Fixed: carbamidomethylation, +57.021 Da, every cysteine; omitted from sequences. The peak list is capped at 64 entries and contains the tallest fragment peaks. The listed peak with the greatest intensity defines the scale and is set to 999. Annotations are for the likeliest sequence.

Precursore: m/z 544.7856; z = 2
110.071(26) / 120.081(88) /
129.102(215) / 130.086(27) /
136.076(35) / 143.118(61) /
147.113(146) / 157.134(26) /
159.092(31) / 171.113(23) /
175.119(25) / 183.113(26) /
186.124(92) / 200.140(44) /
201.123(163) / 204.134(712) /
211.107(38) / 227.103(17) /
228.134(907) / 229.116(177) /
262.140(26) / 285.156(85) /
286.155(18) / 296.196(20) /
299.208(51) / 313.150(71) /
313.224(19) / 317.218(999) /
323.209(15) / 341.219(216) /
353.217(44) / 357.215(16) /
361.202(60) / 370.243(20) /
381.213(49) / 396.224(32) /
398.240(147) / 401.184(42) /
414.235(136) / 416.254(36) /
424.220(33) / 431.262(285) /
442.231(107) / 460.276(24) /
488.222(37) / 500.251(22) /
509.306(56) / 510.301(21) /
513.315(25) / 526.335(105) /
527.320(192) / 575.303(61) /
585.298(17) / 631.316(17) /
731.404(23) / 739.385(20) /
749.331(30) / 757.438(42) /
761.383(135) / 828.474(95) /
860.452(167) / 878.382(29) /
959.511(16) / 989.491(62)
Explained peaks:
147.113,y(1) +K
262.140,y(2) +D
460.276,y(4) +VV
575.303,y(5) +D
761.383,y(6) +W
860.452,y(7) +V
989.491,y(8) +E
229.116,b(2) +VE
129.102,y(1)-H2O
130.086,y(1)-NH3
211.107,b(2)-H2O
201.123,a(2)
159.092,W immonium
Sequence: VEVWDVVDK [0.99]
Precursor mass error: +1.5 ppm
Explained intensity: 19%
Cleavages seen: 7 of 8
Protein's organism: Mus musculus
Neutral mass: 1087.557 Da

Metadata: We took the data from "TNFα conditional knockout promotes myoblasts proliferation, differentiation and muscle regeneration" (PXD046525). Organism(s): Mus musculus. Recorded for this sample: material: primary myoblasts; genotype: floxed control (Tnf flox); time: 2 days differentiation; extract: cytoplasmic protein fraction. Digestion protease: trypsin. Spectra were recorded on Orbitrap Exploris 480 using HCD fragmentation.